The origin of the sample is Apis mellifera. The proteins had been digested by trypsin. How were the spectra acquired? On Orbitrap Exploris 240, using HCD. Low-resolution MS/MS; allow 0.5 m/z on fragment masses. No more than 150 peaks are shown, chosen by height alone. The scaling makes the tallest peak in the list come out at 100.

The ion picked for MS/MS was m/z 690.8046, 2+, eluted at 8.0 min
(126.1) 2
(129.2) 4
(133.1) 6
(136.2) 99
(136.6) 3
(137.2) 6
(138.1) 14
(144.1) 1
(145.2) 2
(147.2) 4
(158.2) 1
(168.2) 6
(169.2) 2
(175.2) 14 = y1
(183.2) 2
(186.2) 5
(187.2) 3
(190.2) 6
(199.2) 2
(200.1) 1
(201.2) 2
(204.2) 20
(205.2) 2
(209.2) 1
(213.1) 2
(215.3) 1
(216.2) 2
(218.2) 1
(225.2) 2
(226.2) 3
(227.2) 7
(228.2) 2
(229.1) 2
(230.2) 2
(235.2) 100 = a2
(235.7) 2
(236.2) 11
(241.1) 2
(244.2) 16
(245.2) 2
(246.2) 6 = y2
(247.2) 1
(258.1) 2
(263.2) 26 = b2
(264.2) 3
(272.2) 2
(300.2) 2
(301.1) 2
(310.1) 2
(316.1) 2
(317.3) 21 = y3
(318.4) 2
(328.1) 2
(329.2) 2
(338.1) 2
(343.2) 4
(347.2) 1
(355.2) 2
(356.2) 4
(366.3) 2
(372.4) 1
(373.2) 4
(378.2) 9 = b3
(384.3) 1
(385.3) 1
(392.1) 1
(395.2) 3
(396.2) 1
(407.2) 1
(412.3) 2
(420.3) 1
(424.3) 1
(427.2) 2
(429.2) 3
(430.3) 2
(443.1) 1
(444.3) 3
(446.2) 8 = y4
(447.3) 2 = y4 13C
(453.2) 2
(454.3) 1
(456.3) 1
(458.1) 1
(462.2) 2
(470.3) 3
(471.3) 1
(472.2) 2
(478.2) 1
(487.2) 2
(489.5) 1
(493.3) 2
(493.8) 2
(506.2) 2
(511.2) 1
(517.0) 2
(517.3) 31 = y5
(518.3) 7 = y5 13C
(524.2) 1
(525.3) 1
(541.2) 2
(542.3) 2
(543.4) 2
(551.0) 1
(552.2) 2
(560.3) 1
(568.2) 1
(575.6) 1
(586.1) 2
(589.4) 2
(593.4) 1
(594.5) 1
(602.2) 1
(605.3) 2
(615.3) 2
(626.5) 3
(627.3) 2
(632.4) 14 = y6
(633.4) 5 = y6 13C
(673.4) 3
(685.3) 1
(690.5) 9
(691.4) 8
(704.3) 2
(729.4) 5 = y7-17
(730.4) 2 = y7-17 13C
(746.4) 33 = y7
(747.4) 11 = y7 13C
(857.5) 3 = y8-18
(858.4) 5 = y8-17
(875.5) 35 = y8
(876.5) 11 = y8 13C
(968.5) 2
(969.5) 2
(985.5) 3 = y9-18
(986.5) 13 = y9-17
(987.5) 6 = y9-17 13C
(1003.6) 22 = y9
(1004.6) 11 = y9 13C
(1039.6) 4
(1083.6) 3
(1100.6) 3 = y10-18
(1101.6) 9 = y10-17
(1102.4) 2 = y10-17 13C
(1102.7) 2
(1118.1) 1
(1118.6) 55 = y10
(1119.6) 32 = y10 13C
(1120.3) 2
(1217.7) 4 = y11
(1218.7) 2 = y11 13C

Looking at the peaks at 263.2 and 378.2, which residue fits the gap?
The spacing comes out at 115.0. That corresponds to aspartate (D), residue mass 115.0.

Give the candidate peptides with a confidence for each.
YVDQENDAEAAR (confidence 99%)

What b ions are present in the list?
b2 and b3.

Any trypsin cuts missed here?
The peptide contains none.

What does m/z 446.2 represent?
Identity of m/z 446.2: y4 - the last 4 residues (EAAR), charge 1+.

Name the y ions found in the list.
y1, y2, y3, y4, y5, y6, y7, y8, y9, y10 and y11.